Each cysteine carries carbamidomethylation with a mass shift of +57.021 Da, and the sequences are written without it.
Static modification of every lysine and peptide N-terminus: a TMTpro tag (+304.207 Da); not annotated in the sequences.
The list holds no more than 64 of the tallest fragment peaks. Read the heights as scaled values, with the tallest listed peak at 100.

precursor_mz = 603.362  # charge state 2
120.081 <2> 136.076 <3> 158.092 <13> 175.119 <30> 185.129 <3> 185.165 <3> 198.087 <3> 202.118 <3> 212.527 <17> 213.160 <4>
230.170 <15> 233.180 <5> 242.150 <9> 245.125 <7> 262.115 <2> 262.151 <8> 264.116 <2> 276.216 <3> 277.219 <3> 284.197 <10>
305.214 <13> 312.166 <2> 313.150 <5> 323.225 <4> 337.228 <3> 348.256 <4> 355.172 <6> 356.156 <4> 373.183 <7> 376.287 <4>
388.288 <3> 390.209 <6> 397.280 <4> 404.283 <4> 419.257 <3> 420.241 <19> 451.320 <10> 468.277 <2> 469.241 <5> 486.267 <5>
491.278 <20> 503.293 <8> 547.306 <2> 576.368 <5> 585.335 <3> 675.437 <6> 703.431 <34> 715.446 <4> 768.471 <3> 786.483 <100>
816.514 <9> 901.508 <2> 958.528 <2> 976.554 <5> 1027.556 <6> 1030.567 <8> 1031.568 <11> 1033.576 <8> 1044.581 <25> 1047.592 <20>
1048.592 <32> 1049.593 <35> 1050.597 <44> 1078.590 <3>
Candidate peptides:
1. DALVLQSR: very strong
Modified residues: only the fixed ones
Chemical formula: C46[13C]7H93N13[15N]2O16
Matched intensity: 51%
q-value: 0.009
Order not fixed by the main ion series: L3-V4
Fragment annotation:
y1-NH3 158.092
y1 175.119
internal AL 185.129
internal LV-CO 185.165
internal LV 213.160
internal LQ 242.150
y2-NH3 245.125
y2 262.151
internal ALV 284.197
tag ion 305.214
y3-NH3 373.183
y3 390.209
internal ALVL 397.280
b1 420.241
y4-NH3 486.267
b2 491.278
y4 503.293
a3 576.368
y5-NH3 585.335
a4 675.437
b4 703.431
y6 715.446
y7-H2O 768.471
y7 786.483
b5 816.514

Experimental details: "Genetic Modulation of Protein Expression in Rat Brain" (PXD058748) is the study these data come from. Source organism: Rattus norvegicus. Sample details: material: whole brain. The proteins had been digested by trypsin. For these measurements the instrument was Orbitrap Fusion and fragmentation was done by HCD.